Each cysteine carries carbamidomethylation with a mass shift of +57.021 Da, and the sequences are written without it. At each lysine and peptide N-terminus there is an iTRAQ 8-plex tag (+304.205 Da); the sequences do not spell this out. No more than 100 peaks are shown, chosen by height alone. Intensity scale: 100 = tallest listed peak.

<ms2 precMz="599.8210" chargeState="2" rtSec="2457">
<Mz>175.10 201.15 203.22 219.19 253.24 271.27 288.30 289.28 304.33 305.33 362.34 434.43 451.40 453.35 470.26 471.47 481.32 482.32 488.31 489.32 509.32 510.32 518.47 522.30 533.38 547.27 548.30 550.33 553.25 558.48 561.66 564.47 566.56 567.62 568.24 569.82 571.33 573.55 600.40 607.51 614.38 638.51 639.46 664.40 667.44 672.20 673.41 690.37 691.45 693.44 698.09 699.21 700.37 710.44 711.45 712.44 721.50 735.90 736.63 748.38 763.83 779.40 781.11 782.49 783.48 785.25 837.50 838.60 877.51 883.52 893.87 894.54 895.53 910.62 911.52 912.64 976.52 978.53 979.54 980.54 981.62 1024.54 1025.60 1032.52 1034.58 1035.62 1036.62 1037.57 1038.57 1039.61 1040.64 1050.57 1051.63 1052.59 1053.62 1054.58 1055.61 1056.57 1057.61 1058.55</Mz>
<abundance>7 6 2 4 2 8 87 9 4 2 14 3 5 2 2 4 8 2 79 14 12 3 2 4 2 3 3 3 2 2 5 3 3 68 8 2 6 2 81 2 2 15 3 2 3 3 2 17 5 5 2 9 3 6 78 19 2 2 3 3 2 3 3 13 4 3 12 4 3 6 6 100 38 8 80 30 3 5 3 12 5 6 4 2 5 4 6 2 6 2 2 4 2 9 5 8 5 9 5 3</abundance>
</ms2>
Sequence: GFSDAEIR 0.98
Molecular formula: C45[13C]7H83N14[15N]O17
Calculated mass: 1197.6297 Da
Precursor mass error: -1.8 ppm
Share of listed intensity explained: 46%
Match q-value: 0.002
Protein match: Chromodomain helicase DNA binding protein 1 (Predicted) (Chd1, A6KB55)
Precursor neutral mass: 1197.627 Da
Order not fixed by the main ion series: S3-D4
Marked peaks:
m/z 175.10: y1
m/z 271.27: y2-NH3
m/z 288.30: y2
m/z 362.34: b1
m/z 481.32: a2
m/z 488.31: y4
m/z 489.32: y4 isotope
m/z 509.32: b2
m/z 510.32: b2 isotope
m/z 690.37: y6
m/z 691.45: y6 isotope
m/z 693.44: b4-H2O
m/z 711.45: b4
m/z 712.44: b4 isotope
m/z 782.49: b5
m/z 783.48: b5 isotope
m/z 837.50: y7
m/z 838.60: y7 isotope
m/z 911.52: b6
m/z 912.64: b6 isotope
m/z 1024.54: b7
m/z 1025.60: b7 isotope

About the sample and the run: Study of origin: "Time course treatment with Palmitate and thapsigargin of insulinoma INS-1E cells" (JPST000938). The origin of the sample is Rattus rattus. Experimental condition: material: INS-1E insulinoma cells; strain: INS-1E. The sample was digested using trypsin. The spectra come from LTQ Orbitrap Velos, and fragmentation was by CID. Fragment tolerance: 0.5 m/z.